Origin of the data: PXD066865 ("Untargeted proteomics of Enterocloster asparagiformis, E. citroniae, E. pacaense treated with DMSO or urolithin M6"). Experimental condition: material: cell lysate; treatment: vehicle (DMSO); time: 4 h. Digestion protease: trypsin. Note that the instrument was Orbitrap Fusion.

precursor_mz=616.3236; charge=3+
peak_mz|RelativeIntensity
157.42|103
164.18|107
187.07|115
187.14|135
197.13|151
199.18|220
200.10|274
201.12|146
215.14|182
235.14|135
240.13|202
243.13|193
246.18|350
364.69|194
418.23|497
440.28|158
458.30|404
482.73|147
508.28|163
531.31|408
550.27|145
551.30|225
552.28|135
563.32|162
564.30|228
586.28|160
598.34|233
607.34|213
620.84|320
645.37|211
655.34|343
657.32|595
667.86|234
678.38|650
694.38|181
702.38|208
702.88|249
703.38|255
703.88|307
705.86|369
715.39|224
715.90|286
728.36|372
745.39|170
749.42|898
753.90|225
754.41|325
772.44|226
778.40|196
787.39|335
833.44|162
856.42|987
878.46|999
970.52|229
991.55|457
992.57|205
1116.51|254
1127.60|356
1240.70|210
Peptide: DKGDLGAAQLEAFIGDVK
Reliability: secure, 99%
Precursor mass error: +0.9 ppm | Cleavages seen: 10 of 17 | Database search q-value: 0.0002 | Protein match: Threonine--tRNA ligase (thrS, C0CWD1) | Position in protein: 559-576 | Organism: [Clostridium] asparagiforme | Measured neutral mass: 1845.949 Da
Peak labels: y2 at 246.18 | y4 at 418.23 | y5 at 531.31 | y6 at 678.38 | y7 at 749.42 | y8 at 878.46 | y9 at 991.55 | b6 at 586.28 | b7 at 657.32 | b8 at 728.36 | b8^2 at 364.69 | b9 at 856.42 | y10-H2O^2 at 551.30 | int(AQ) at 200.10 | int(LE-CO) at 215.14 | int(LE) at 243.13